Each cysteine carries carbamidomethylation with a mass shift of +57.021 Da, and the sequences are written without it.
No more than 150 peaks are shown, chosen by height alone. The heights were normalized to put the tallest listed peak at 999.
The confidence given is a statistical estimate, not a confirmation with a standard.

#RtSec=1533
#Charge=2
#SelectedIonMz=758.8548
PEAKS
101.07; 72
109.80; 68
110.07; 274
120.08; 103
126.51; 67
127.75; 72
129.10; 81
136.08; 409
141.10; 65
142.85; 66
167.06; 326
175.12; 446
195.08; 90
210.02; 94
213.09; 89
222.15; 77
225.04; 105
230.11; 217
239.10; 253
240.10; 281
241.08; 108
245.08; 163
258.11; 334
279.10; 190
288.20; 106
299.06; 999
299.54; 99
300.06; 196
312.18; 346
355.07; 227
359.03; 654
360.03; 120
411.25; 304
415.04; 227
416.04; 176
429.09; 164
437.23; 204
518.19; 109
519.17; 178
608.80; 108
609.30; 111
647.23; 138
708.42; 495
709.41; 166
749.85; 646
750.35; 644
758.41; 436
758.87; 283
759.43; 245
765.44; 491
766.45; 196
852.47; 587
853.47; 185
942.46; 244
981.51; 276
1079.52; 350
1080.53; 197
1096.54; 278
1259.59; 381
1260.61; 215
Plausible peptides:
- QEYDESGPSIVHR (99%)
Modifications: none; Chemical formula: C64H97N19O24; Theoretical neutral mass: 1515.6954 Da; Mass error: -0.2 ppm; Matched intensity: 56%; Bond coverage: 9 of 12; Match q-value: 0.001; Precursor neutral mass: 1515.695 Da; Stretches of unproven order: Q1-E2, P8-I10
Peak annotations: 101.07 (a1); 110.07 (imm. H); 136.08 (imm. Y); 175.12 (y1); 230.11 (a2); 240.10 (b2-H2O); 241.08 (b2-NH3); 245.08 (DE internal); 258.11 (b2); 279.10 (YD internal); 312.18 (y2); 411.25 (y3); 518.19 (b4-H2O); 519.17 (b4-NH3); 647.23 (b5-H2O); 708.42 (y6); 749.85 (prec-H2O(2+)); 750.35 (prec-H2O(2+) 13C); 765.44 (y7); 852.47 (y8); 853.47 (y8 13C); 981.51 (y9); 1079.52 (y10-NH3); 1080.53 (y10-NH3 13C); 1096.54 (y10); 1259.59 (y11); 1260.61 (y11 13C)

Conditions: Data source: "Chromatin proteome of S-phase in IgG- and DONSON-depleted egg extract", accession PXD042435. The sample analysed here came from Xenopus laevis. Recorded for this sample: material: egg extract replicating chromatin; fraction: band 10. Digest: trypsin. The peptides were measured on Orbitrap Fusion Lumos.